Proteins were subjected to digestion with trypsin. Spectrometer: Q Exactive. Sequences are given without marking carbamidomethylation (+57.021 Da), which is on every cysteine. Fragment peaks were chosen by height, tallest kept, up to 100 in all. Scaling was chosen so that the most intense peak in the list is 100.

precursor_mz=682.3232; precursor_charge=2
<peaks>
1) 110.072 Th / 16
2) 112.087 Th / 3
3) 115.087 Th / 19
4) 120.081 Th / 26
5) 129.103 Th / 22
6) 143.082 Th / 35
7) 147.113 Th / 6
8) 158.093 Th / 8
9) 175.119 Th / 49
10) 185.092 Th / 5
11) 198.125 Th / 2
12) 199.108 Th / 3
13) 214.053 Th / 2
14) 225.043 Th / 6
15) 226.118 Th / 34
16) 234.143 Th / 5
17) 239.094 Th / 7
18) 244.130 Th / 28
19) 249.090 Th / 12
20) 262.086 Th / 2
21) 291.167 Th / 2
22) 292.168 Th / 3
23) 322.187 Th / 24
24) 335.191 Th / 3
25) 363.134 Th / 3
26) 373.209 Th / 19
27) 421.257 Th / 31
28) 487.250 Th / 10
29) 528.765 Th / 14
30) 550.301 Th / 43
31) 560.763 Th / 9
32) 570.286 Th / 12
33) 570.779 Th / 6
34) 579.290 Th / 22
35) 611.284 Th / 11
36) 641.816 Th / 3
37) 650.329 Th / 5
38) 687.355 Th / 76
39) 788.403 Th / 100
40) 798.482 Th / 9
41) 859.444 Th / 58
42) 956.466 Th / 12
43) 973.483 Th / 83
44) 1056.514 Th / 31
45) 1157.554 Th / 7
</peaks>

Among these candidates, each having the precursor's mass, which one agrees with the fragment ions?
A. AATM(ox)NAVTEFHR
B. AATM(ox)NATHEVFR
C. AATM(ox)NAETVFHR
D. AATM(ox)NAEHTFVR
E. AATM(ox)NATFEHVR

B, which is AATM(ox)NATHEVFR. Matched b and y fragment ions: 9 for A, 13 for B, 9 for C, 10 for D and 10 for E.

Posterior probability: 0.99
Fragment ions:
110.072 → imm. H
112.087 → imm. R-NH3
115.087 → a2
120.081 → imm. F
143.082 → b2
158.093 → y1-NH3
175.119 → y1
226.118 → b3-H2O
244.130 → b3
249.090 → int. TM(ox)
262.086 → int. M(ox)N
322.187 → y2
363.134 → int. TM(ox)N
421.257 → y3
487.250 → y8 2+
528.765 → y9-CH4SO 2+
550.301 → y4
560.763 → y9 2+
579.290 → y10-CH4SO 2+
611.284 → y10 2+
650.329 → parent-CH4SO 2+
687.355 → y5
788.403 → y6
859.444 → y7
956.466 → y8-NH3
973.483 → y8